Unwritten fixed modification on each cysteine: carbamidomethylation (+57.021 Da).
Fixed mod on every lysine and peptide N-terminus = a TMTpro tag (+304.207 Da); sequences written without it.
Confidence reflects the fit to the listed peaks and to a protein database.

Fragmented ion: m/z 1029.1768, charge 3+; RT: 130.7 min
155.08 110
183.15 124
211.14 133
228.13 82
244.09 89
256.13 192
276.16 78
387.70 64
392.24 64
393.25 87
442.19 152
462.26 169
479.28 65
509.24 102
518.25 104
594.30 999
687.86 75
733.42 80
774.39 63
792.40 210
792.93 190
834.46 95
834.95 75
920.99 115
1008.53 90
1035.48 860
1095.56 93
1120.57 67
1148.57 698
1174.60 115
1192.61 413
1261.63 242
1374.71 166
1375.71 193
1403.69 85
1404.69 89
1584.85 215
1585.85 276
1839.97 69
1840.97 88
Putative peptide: SSDPTQDLPGTPLLS[Phospho]PSSSTSALSVTR
Posterior probability: 99%
Monoisotopic mass: 3084.5189 Da; Share of listed intensity explained: 91%; Bond coverage: 14 of 26; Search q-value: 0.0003; Stretches of unproven order: P4-T5, Q6-D7, P9-T11, P12-S15, S21-L23, S24-V25, T26-R27
Fragment ions: {"y2": 276.16, "y4": 462.26, "y7": 733.42, "y8": 834.46, "y10": 1008.53, "y11": 1095.56, "y12": 1192.61, "b1": 392.24, "b2": 479.28, "b3": 594.30, "b5": 792.40, "b7": 1035.48, "b8": 1148.57, "b11": 1403.69, "y12-H2O": 1174.60, "y13-H3PO4": 1261.63, "y14-H3PO4": 1374.71, "y14-H3PO4²⁺": 687.86, "y16-H3PO4": 1584.85, "y16-H3PO4²⁺": 792.93, "y19-H3PO4": 1839.97, "b5-H2O": 774.39, "a8": 1120.57, "PG internal": 155.08, "LP-CO internal": 183.15, "LP internal": 211.14, "QD internal": 244.09, "PGT internal": 256.13, "DPTQ internal": 442.19, "y14-H3PO4 13C": 1375.71, "b11 13C": 1404.69, "y16-H3PO4 13C": 1585.85, "y19-H3PO4 13C": 1840.97}

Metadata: Experimental condition: fraction: 1. For digestion, trypsin was used. The fragmentation method was HCD.